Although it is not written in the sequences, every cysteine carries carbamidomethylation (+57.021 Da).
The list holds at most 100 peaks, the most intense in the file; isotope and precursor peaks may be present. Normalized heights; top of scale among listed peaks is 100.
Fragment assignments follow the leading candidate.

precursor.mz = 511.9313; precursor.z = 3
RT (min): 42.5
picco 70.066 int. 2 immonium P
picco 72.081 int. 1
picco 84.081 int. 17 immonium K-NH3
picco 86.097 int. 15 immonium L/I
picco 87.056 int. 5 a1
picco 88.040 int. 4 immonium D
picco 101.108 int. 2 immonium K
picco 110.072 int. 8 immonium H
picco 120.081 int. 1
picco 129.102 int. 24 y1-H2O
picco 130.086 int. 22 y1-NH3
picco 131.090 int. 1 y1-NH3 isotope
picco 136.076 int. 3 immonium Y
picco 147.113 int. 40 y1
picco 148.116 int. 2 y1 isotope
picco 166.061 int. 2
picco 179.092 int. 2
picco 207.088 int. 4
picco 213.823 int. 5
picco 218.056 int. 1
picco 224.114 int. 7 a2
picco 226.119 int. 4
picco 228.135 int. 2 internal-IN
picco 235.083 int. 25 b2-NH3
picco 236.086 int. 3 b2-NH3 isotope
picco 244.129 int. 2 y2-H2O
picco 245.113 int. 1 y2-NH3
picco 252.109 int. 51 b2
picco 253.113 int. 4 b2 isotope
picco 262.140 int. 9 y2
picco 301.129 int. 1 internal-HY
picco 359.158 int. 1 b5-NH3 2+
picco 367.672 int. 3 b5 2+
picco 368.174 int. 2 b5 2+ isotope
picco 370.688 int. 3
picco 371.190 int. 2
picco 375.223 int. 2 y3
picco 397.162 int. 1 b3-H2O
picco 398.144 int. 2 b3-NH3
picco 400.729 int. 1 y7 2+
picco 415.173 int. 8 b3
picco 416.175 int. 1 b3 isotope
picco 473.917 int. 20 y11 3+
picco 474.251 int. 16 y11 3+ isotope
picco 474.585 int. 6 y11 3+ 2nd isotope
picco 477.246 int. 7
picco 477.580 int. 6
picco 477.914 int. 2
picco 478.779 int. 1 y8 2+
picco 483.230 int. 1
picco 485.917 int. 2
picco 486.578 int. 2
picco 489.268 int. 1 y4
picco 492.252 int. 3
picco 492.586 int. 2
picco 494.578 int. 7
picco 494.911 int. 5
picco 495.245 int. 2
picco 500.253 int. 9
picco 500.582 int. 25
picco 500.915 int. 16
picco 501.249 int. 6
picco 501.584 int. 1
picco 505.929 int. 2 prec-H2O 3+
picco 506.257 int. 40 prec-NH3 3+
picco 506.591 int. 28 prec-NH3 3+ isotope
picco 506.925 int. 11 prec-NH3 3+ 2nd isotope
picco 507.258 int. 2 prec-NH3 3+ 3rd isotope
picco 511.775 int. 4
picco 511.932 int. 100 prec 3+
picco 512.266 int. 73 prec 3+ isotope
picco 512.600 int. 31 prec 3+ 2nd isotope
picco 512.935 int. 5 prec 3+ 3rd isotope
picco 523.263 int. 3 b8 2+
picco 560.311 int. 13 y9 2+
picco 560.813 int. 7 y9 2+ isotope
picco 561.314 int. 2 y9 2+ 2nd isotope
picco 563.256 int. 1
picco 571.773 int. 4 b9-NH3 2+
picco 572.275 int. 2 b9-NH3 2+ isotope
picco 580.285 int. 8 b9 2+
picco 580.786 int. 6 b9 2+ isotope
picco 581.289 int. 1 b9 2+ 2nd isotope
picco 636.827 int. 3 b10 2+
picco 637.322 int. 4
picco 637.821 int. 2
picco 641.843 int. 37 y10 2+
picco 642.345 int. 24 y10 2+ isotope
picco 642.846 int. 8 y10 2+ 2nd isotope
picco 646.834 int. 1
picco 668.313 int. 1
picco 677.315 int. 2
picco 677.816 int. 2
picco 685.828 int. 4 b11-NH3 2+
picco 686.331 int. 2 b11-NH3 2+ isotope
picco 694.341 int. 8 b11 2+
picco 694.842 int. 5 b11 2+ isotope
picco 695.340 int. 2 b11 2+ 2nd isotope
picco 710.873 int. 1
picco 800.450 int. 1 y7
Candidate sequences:
  NHYYRPTINLDK, confident, 99%
Calculated mass: 1532.7736 Da
Precursor error: -1.0 ppm
Protein: Large subunit ribosomal protein L27Ae (CNAG_03747, J9VFV3)
Position in protein: 66-77
Organism: Cryptococcus neoformans
Precursor neutral mass: 1532.772 Da
Residues whose order the peaks leave open: P6-I8

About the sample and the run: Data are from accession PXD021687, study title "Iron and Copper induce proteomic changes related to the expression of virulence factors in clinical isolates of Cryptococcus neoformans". Origin (species): Cryptococcus neoformans VNI. Digestion: trypsin. Instrument used: Q Exactive HF.